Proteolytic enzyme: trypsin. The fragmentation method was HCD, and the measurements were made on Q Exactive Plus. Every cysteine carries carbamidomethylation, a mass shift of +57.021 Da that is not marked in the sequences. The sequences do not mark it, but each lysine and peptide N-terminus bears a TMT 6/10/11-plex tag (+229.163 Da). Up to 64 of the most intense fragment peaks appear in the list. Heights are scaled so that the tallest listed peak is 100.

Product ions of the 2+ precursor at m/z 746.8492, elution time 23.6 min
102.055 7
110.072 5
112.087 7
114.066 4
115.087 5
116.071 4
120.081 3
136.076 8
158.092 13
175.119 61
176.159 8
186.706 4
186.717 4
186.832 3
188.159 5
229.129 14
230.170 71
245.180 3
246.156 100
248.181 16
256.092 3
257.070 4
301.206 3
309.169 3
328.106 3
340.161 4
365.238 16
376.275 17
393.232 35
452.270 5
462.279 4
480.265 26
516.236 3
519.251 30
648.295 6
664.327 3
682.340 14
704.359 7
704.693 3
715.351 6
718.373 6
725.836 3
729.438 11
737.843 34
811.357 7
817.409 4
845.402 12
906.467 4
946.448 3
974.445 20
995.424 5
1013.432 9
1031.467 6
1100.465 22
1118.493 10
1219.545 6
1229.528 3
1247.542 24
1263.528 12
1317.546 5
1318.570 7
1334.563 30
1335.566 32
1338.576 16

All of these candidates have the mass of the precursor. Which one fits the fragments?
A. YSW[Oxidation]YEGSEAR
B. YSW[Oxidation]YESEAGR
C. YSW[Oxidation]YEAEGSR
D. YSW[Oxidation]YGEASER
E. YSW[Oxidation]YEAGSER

YSW[Oxidation]YEGSEAR, option A. Matched b and y ions: 16 for A, 12 for B, 12 for C, 11 for D and 12 for E.

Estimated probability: 90%
What each peak is:
- 102.055: imm. E
- 112.087: imm. R-NH3
- 136.076: imm. Y
- 158.092: y1-NH3
- 175.119: y1
- 229.129: y2-NH3
- 230.170: cleaved tag
- 246.156: y2
- 365.238: a1
- 393.232: b1
- 452.270: a2
- 480.265: b2
- 519.251: y5
- 648.295: y6
- 664.327: b3-H2O
- 682.340: b3
- 737.843: precursor-H2O(2+)
- 811.357: y7
- 817.409: a4
- 845.402: b4
- 946.448: a5
- 974.445: b5
- 995.424: y8-H2O
- 1013.432: y8
- 1031.467: b6
- 1100.465: y9
- 1118.493: b7
- 1219.545: a8
- 1229.528: b8-H2O
- 1247.542: b8
- 1318.570: b9